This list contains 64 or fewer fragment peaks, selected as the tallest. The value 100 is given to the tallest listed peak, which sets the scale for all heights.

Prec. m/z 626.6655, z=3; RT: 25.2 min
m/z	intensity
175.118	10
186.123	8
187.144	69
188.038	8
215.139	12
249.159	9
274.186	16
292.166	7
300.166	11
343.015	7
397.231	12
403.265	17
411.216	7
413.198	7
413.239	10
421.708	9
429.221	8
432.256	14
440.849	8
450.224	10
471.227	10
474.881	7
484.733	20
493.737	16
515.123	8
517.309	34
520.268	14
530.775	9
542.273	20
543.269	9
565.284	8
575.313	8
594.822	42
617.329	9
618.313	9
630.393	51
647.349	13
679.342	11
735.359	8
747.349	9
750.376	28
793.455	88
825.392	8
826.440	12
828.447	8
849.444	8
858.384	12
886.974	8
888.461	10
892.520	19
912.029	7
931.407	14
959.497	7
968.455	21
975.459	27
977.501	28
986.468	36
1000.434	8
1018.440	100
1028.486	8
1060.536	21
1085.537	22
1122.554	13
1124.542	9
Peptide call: KYHLGQDGSVYLNK[+57.0215]AK
Confidence: moderate
Also possible: KYHLGQDGSVYLNKAK[+57.0215], very weak
The doubt is over which residue is modified.
Peak identities, taking the likeliest candidate:
mz,ion
292.166,b2
300.166,b5 2+
397.231,y6 2+
403.265,y3
411.216,b3-H2O
413.198,b7-NH3 2+
421.708,b7 2+
429.221,b3
450.224,b8 2+
484.733,b9-H2O 2+
493.737,b9 2+
517.309,y4
543.269,b10 2+
630.393,y5
793.455,y6
825.392,b7-NH3
892.520,y7
968.455,b9-H2O
986.468,b9
1085.537,b10

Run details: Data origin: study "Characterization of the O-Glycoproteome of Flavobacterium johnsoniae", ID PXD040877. Organism of origin: Flavobacterium johnsoniae UW101. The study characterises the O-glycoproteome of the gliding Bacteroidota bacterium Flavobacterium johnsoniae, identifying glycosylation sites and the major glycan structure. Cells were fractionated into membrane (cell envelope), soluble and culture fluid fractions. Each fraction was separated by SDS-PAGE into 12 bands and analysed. The sample: strain: UW101; extract: SDS-PAGE gel bands, trypsin digest. Digestion: trypsin. Spectrometer: Orbitrap Fusion Lumos.